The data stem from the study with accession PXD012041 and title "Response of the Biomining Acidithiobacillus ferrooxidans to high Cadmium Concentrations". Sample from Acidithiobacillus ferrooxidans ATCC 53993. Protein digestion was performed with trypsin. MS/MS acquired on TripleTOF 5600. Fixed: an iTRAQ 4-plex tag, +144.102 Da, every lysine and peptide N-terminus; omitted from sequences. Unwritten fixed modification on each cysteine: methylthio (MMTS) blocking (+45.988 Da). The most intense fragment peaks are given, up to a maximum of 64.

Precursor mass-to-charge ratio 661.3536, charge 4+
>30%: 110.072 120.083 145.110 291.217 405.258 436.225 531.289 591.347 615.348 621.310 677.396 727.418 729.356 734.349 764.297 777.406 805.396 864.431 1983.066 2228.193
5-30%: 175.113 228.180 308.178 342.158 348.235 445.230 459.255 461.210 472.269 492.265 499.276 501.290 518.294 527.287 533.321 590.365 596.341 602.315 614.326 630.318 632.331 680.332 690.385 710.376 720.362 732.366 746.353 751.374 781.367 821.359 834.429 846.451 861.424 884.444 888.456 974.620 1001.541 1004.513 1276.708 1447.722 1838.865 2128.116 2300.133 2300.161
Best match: FAHDNHLSYRPDEILVSVGGK
Probability correct: 90%
Theoretical neutral mass: 2641.3856 Da; Matched intensity: 19%; Bonds covered: 5 of 20; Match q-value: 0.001
Peak annotations:
- y1, 291.217
- y2, 348.235
- y3, 405.258
- y5, 591.347
- b5, 729.356
- immonium H, 110.072
- immonium F, 120.083
- tag ion, 145.110